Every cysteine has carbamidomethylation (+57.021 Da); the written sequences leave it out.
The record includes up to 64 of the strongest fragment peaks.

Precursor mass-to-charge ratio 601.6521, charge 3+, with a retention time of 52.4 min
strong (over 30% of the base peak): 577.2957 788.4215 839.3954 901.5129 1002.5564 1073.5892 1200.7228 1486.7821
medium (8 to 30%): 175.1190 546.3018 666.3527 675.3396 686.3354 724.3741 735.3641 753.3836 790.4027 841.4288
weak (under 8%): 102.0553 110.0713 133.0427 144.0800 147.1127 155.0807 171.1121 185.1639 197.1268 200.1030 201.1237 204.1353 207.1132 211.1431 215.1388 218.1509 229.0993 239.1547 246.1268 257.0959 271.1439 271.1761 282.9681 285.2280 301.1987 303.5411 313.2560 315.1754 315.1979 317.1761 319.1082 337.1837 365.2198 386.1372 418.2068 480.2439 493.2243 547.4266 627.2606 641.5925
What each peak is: 102.0553 is immonium E, 133.0427 is immonium C(cam), 171.1121 is int. AV, 175.1190 is y1, 197.1268 is int. TL-H2O, 200.1030 is b3, 215.1388 is int. TL, 319.1082 is int. GTC, 418.2068 is y3, 546.3018 is y4, 675.3396 is y5, 724.3741 is y12 2+, 788.4215 is y6, 901.5129 is y7, 1002.5564 is y8, 1073.5892 is y9, 1486.7821 is y13-H2O
Sequences that fit:
#1 AGAVGTCLATLLEKQDR (secure)
Chemical formula: C75H131N23O26S; Calculated monoisotopic mass: 1801.9356 Da; Precursor mass error: -0.6 ppm; Share of listed intensity explained: 56%; Bonds covered: 10 of 16; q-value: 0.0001; Protein: Golgi apparatus protein 1 (CHLRE_12g512000v5, A0A2K3D2H8); Position in protein: 951-967; Species: Chlamydomonas reinhardtii

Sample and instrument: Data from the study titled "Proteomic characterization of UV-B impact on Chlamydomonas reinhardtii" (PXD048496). Taxon: Chlamydomonas reinhardtii. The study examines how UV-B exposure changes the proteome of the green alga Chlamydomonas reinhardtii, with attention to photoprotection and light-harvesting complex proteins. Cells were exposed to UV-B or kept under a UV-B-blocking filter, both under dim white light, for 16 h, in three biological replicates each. Conditions of this sample: material: cells, membrane-enriched pellet; treatment: control (UV-B blocked); time: 16 h; medium: High Salt Medium. Enzyme used for proteolysis: trypsin. Instrument | Q Exactive HF.